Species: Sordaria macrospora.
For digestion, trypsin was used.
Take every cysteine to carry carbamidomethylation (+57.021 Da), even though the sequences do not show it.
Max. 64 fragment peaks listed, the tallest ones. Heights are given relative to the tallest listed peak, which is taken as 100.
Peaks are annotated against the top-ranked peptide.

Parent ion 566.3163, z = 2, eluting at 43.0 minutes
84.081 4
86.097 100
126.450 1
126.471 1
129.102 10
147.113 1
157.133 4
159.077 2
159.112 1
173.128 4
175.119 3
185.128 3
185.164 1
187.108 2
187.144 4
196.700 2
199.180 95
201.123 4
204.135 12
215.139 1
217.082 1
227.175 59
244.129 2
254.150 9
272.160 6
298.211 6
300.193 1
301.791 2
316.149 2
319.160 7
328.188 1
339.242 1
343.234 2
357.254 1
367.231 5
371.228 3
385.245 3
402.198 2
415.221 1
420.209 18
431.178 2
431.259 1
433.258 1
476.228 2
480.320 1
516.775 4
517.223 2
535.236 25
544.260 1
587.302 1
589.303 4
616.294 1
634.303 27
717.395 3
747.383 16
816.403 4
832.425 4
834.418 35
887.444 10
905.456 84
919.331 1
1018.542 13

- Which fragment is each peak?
  147.113 is y1, 204.135 is y2, 319.160 is y3, 420.209 is y4, 535.236 is y5, 634.303 is y6, 747.383 is y7, 834.418 is y8, 905.456 is y9, 1018.542 is y10, 227.175 is b2, 298.211 is b3, 385.245 is b4, 129.102 is y1-H2O, 187.108 is y2-NH3, 402.198 is y4-H2O, 517.223 is y5-H2O, 616.294 is y6-H2O, 816.403 is y8-H2O, 887.444 is y9-H2O, 367.231 is b4-H2O, 480.320 is b5-H2O, 199.180 is a2, 157.133 is int. LA-CO, 159.077 is int. AS, 173.128 is int. SL-CO, 185.128 is int. LA, 201.123 is int. SL, 217.082 is int. DT, 254.150 is int. LAS-H2O, 272.160 is int. LAS, 300.193 is int. SLV, 316.149 is int. VDT, 328.188 is int. LVD, 371.228 is int. ASLV, 415.221 is int. SLVD, 431.178 is int. VDTD, 84.081 is immonium K-NH3, 86.097 is immonium L/I

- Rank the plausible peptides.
  ILASLVDTDGK
Confidence in the match: almost certain, 99%

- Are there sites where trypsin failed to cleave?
  None.